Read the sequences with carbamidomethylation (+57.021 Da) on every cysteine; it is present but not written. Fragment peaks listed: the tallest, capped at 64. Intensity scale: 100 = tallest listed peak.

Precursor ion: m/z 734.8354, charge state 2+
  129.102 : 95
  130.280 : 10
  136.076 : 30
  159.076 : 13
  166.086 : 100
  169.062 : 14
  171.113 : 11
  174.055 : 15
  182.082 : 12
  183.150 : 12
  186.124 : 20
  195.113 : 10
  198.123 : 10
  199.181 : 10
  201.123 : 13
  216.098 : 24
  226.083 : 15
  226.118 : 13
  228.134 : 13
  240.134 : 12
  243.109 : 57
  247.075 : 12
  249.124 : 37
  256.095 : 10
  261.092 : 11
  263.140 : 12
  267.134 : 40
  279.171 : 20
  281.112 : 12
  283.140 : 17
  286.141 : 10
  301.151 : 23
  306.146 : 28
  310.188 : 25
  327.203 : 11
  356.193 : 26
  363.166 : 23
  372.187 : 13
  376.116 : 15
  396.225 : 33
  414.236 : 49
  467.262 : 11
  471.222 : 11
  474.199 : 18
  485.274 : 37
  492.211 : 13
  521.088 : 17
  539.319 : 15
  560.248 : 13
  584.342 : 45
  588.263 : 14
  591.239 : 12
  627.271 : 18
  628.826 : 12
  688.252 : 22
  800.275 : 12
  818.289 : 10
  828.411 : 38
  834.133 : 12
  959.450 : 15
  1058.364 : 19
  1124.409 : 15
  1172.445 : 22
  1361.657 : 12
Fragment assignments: 166.086 is y1, 216.098 is internal GGT, 249.124 is y2-H2O, 267.134 is y2, 283.140 is b3-H2O, 301.151 is b3, 306.146 is y3-H2O, 363.166 is y4-H2O, 376.116 is internal EDM, 396.225 is b4-H2O, 414.236 is b4, 467.262 is b5-H2O, 471.222 is b9-H2O^2, 485.274 is b5, 492.211 is y5-H2O, 584.342 is b6, 828.411 is b8, 959.450 is b9
What it could be:
1. DGKLAVEDMEGGTF (0.99)
PTMs: none
Chemical formula: C62H97N15O24S
Cleavages seen: 8 of 13

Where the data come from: Sample: Caenorhabditis elegans. Sample conditions: strain: syp-4::ha(ie29); gfp::cosa-1(meIs8); genotype: HA-tagged SYP-4, GFP-tagged COSA-1; material: meiotic nuclei from germline; time: young adult (48 hours after L1); medium: peptone-enriched nematode growth medium with E. coli OP50; treatment: bait: anti-HA antibody (SYP-4::HA); extract: anti-HA immunoprecipitation, in-gel digestion. The proteins underwent chymotrypsin digestion.